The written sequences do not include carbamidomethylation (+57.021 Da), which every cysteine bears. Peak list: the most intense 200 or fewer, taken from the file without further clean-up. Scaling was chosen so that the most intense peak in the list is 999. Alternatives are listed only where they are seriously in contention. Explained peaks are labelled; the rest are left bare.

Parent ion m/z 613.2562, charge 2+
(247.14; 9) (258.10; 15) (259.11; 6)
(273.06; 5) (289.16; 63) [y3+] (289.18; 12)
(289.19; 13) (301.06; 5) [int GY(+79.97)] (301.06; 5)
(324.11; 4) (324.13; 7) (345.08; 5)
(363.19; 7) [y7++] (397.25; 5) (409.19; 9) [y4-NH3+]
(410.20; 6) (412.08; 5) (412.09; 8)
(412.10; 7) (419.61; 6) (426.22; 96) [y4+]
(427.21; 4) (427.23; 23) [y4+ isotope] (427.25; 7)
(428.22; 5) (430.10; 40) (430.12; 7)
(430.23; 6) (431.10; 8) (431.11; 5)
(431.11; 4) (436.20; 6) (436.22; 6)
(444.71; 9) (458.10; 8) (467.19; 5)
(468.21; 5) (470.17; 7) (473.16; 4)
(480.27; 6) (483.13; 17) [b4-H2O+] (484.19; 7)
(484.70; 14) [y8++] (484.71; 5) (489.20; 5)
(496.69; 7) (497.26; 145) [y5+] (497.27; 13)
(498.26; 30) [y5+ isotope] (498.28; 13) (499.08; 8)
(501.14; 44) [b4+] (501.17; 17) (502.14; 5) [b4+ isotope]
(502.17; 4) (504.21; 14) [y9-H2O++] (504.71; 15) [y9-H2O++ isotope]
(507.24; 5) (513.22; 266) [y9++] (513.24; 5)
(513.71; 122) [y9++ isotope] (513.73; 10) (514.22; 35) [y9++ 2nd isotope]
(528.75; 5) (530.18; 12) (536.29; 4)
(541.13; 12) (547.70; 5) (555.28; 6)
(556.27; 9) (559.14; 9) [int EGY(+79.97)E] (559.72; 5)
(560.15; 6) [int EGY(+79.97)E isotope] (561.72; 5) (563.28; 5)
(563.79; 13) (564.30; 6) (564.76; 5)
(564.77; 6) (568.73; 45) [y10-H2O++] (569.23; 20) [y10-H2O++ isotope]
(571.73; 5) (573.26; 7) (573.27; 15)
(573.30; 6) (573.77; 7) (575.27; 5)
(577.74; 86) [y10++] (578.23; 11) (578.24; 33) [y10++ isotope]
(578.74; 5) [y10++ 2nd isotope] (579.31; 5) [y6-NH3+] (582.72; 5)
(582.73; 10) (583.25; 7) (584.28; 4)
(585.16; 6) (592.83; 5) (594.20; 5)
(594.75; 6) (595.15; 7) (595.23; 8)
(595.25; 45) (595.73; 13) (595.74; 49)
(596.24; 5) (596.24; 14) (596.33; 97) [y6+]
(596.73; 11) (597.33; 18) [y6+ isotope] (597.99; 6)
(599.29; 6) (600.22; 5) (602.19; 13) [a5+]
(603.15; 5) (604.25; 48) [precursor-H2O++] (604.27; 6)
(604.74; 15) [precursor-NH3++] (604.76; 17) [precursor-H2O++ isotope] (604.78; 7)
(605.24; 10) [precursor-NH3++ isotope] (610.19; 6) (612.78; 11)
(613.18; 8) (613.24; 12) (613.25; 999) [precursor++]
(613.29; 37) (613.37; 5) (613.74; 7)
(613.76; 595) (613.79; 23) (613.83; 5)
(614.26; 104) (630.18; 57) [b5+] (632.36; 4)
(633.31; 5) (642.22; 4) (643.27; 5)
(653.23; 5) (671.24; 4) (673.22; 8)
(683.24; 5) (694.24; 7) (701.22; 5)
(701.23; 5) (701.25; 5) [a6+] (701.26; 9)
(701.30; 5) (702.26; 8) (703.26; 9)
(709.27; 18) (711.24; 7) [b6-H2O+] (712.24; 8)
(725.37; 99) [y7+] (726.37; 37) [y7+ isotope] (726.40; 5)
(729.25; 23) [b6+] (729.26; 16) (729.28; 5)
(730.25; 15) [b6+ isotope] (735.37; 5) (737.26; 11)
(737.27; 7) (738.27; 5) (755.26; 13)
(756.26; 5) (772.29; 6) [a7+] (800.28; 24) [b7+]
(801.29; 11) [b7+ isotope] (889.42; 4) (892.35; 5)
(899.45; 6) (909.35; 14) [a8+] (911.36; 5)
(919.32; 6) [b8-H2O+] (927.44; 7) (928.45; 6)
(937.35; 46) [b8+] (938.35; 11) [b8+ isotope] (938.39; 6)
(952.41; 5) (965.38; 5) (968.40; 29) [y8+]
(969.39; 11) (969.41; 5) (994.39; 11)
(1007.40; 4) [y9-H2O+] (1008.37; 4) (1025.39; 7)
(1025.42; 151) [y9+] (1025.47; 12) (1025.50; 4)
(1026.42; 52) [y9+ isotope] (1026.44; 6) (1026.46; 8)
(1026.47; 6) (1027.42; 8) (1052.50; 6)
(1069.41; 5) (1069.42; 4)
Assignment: AEGY(+79.97)EVAHGGR
How sure: 99%
Modified residues: phosphorylation on Y4 | Source protein: Serine/threonine-protein phosphatase 5 (PPP5C, P53041) | Location: 431-441 | Organism: Homo sapiens | Measured neutral mass: 1224.498 Da | Residues whose order the peaks leave open: G9-R11

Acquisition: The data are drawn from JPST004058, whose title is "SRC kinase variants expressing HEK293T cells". The sample analysed here came from Homo sapiens. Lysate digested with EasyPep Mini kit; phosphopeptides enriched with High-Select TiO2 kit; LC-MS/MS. The sample: strain: HEK293T; material: cell lysate; extract: TiO2 phosphopeptide enrichment. Cleavage enzyme: trypsin.